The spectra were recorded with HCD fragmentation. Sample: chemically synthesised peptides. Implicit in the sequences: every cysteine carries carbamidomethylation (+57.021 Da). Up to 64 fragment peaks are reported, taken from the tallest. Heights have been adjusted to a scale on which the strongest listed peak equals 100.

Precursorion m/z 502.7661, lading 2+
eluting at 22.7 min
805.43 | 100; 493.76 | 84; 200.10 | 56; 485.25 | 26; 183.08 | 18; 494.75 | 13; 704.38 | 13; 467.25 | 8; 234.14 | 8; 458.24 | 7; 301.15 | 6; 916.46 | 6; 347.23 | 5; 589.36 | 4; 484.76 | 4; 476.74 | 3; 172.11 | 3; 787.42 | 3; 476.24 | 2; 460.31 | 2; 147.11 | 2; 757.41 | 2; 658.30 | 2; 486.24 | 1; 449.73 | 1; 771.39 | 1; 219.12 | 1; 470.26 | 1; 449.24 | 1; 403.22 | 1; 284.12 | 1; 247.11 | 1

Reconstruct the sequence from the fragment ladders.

Precursor at m/z 502.7661 and 2+, hence neutral mass 1003.518 Da.

y ladder, starting at 19.018 for water plus a proton, read from the C-terminus:
y1 147.11: +128.09 = K
y2 234.14: +87.03 = S
y3 347.23: +113.09 = L/I
y4 460.31: +113.08 = L/I
y5 589.36: +129.05 = E
y6 704.38: +115.02 = D
y7 805.43: +101.05 = T
How far from the last y ion to MH+? 199.09 = a gap that could be A + Q

b-ion ladder, read starting at the N-terminus, from a single proton (1.007):
b2 200.10: +199.09 = a gap that could be A + Q
b3 301.15: +101.05 = T
b? 658.30: +357.15 = an unresolved gap
b? 771.39: +113.09 = L/I
Spacing between the final b ion and MH+ minus water: 215.12 = a gap that could be K + S

That gives <gap 199.09>TDELLSK; these steps do not settle the rest. L is written for L/I.

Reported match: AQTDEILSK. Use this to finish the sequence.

Gap 199.09 -> AQ (199.096)
Whole peptide: calculated 1003.519 Da, measured 1003.518.

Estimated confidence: almost certain, 99%
Fragment matches: y1 (147.11), a2 (172.11), b2-NH3 (183.08), b2 (200.10), y2 (234.14), b3-NH3 (284.12), b3 (301.15), y3 (347.23), y7²⁺ (403.22), y8-H2O²⁺ (458.24), y4 (460.31), y8²⁺ (467.25), precursor-H2O²⁺ (493.76), y5 (589.36), b6 (658.30), y6 (704.38), b7 (771.39), y7-H2O (787.42), y7 (805.43), y8-NH3 (916.46)